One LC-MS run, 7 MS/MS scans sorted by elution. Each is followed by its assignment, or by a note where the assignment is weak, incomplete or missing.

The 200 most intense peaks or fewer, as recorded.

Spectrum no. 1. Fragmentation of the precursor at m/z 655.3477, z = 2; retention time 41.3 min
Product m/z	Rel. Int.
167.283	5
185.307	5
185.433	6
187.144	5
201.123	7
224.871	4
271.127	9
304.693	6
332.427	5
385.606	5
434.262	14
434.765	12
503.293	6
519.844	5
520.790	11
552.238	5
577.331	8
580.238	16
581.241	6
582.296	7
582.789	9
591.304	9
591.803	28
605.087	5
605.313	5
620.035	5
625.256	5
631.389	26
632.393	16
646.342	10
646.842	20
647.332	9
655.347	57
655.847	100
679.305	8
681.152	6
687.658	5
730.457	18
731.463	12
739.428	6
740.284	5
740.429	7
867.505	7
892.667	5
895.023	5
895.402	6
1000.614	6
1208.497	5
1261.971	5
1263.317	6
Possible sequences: {"[Formyl]-ELGDHVTNLRK": "80%"}
Fragment assignments: 631.39 (y5), 730.46 (y6), 434.26 (y7(2+)), 271.13 (b2), 580.24 (b5), 679.31 (b6), 582.30 (b10(2+)), 552.24 (a5), 646.34 (parent-H2O(2+)), 646.84 (parent-NH3(2+)), 655.35 (parent(2+)), 434.77 (y7(2+) 13C), 581.24 (b5 13C), 632.39 (y5 13C), 731.46 (y6 13C)

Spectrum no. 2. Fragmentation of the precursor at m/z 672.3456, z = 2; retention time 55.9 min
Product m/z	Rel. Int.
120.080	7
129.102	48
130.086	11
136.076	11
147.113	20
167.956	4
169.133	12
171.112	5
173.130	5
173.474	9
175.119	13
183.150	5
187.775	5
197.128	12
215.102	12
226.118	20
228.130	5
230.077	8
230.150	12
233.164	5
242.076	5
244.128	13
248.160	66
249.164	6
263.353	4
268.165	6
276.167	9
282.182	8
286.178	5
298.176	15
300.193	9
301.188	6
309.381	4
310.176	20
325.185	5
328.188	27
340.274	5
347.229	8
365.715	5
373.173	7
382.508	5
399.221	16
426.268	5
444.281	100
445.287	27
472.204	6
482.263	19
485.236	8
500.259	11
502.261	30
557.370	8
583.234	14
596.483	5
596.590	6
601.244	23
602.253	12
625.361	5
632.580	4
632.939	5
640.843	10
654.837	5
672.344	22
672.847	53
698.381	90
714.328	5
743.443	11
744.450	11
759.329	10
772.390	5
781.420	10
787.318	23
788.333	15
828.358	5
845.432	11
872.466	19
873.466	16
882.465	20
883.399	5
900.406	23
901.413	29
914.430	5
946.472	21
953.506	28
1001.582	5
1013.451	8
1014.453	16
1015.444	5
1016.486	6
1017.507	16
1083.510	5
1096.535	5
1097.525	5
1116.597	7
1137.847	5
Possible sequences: {"[Formyl]-AEDKEWIPVTK": "90%"}
Mods: formylation on the N-terminus; Matched intensity: 37%; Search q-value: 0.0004; From protein: Small ribosomal subunit protein uS5 (Rps2, P25444); Position in protein: 55-65; Stretches of unproven order: A1-K4
Fragment assignments: 147.11 (y1), 248.16 (y2), 347.23 (y3), 444.28 (y4), 557.37 (y5), 743.44 (y6), 472.20 (b4), 601.24 (b5), 787.32 (b6), 900.41 (b7), 1096.54 (b9), 129.10 (y1-H2O), 130.09 (y1-NH3), 230.15 (y2-H2O), 426.27 (y4-H2O), 583.23 (b5-H2O), 759.33 (a6), 672.34 (parent(2+)), 298.18 (int. PVT), 373.17 (int. EDK), 249.16 (y2 13C), 445.29 (y4 13C), 602.25 (b5 13C)

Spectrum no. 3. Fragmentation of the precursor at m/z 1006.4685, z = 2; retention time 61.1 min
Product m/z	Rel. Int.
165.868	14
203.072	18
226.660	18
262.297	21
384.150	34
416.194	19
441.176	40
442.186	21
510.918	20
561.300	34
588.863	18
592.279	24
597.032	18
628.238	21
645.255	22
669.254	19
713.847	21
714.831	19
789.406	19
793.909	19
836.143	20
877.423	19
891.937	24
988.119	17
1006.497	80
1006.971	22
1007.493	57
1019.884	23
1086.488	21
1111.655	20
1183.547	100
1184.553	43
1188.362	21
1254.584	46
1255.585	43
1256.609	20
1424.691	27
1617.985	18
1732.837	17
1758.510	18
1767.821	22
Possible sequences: {"[Formyl]-SNPGGFGIAPHC[Carbamidomethyl]LDEGTVR": "90%"}
Mods: formylation on the N-terminus and carbamidomethylation on C12; Matched intensity: 46%; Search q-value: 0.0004; From protein: Centromere protein V (Cenpv, Q9CXS4); Position in protein: 206-224; Stretches of unproven order: S1-N2, P3-G4, H11-C12, L13-D14, E15-R19
Fragment assignments: 561.30 (y5), 789.41 (y7), 1086.49 (y9), 1183.55 (y10), 592.28 (y10(2+)), 1254.58 (y11), 1424.69 (y13), 891.94 (y17(2+)), 384.15 (b4), 441.18 (b5), 645.26 (b7), 628.24 (b7-NH3), 416.19 (int. PGGFG), 1184.55 (y10 13C), 1255.59 (y11 13C)

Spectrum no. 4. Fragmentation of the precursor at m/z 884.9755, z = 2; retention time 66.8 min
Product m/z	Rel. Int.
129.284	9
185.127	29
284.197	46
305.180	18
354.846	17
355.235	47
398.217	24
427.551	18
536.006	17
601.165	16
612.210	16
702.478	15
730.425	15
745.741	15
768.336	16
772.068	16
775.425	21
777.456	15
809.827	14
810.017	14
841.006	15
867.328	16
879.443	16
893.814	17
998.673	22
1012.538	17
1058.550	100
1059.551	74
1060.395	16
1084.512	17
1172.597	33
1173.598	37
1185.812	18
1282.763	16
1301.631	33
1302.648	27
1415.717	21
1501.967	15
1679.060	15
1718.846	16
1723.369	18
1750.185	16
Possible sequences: {"AIVAIENPADVSVISS[Formyl]R": "15%", "AIVAIENPADVS[Formyl]VISSR": "15%", "AIVAIENPADVSVIS[Formyl]SR": "10%"}
Fragment assignments, assuming the first: 775.43 (y7), 1058.55 (y10), 1172.60 (y11), 1301.63 (y12), 185.13 (b2), 284.20 (b3), 355.24 (b4), 1059.55 (y10 13C), 1173.60 (y11 13C)

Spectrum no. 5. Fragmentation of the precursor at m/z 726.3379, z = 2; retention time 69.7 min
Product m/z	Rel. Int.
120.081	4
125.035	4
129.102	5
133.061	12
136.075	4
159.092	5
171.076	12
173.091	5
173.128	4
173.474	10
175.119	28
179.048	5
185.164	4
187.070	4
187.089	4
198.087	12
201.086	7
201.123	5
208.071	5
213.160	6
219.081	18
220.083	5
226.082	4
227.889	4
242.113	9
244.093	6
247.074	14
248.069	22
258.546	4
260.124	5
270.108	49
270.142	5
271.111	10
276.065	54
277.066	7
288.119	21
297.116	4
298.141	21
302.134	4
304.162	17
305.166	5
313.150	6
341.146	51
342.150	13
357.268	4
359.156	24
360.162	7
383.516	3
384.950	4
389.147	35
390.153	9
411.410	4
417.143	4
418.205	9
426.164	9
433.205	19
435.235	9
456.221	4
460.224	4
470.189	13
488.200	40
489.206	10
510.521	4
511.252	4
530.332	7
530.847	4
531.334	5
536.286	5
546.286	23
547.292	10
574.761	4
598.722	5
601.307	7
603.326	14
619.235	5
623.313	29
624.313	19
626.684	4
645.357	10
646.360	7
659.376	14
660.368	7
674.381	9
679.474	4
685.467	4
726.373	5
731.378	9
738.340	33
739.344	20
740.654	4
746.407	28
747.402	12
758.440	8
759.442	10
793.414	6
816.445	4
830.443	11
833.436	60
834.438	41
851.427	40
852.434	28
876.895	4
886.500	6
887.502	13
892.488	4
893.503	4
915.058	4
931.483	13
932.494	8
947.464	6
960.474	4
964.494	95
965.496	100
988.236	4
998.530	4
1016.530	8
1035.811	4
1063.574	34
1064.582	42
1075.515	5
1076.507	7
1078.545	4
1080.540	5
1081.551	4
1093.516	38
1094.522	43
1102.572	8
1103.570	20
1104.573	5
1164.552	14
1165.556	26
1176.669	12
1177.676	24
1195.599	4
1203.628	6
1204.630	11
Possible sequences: {"[Formyl]-TGTAEMSSILEER": "85%"}
Mods: formylation on the N-terminus; Matched intensity: 34%; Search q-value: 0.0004; From protein: ATP synthase F(1) complex subunit alpha, mitochondrial (Atp5f1a, Q03265); Position in protein: 46-58; Stretches of unproven order: T1-G2
Fragment assignments: 175.12 (y1), 304.16 (y2), 433.21 (y3), 546.29 (y4), 659.38 (y5), 746.41 (y6), 833.44 (y7), 1093.52 (y9), 1164.55 (y10), 187.07 (b2), 288.12 (b3), 359.16 (b4), 488.20 (b5), 619.24 (b6), 947.46 (y8-NH3), 1075.52 (y9-H2O), 1076.51 (y9-NH3), 270.11 (b3-H2O), 341.15 (b4-H2O), 470.19 (b5-H2O), 260.12 (a3), 302.13 (int. TAE), 271.11 (b3-H2O 13C), 305.17 (y2 13C), 342.15 (b4-H2O 13C), 360.16 (b4 13C), 489.21 (b5 13C), 547.29 (y4 13C), 834.44 (y7 13C), 1094.52 (y9 13C)

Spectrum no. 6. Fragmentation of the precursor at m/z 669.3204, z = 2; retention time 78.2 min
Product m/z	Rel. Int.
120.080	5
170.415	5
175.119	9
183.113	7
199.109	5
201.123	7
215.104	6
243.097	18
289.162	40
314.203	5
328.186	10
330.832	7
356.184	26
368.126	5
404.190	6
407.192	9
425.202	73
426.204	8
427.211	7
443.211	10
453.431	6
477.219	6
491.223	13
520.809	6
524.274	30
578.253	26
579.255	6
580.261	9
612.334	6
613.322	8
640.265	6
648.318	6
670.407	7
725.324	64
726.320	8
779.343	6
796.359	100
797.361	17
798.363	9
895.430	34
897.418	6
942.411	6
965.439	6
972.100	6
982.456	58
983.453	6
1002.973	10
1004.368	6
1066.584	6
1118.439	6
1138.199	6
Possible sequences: {"[Formyl]-DVLSVAFSSDNR": "90%"}
Mods: formylation on the N-terminus; Matched intensity: 80%; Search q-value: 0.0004; From protein: Small ribosomal subunit protein RACK1 (Rack1, P68040); Position in protein: 107-118; Stretches of unproven order: D1-V2
Fragment assignments: 175.12 (y1), 289.16 (y2), 404.19 (y3), 491.22 (y4), 578.25 (y5), 725.32 (y6), 796.36 (y7), 895.43 (y8), 982.46 (y9), 243.10 (b2), 356.18 (b3), 443.21 (b4), 613.32 (b6), 779.34 (y7-NH3), 965.44 (y9-NH3), 425.20 (b4-H2O), 524.27 (b5-H2O), 215.10 (a2), 328.19 (a3), 183.11 (int. LS-H2O), 201.12 (int. LS), 120.08 (immonium F), 426.20 (b4-H2O 13C), 579.26 (y5 13C), 797.36 (y7 13C), 798.36 (y7 13C2), 983.45 (y9 13C)

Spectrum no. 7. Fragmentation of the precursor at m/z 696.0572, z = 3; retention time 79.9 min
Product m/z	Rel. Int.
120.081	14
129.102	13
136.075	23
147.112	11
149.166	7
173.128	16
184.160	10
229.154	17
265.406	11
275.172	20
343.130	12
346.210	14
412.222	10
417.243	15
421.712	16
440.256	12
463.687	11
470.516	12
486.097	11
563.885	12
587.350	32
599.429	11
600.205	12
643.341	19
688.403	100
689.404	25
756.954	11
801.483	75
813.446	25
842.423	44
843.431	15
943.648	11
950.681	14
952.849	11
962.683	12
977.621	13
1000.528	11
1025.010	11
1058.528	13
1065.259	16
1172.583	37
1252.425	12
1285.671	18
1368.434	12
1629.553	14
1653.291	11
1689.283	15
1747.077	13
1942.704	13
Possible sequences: none found

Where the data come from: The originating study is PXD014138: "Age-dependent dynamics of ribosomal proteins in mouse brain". Species of origin: Mus musculus. Conditions of this sample: strain: CD-1 IGS. Peptides were generated by digestion with trypsin. These spectra were measured on Orbitrap Fusion.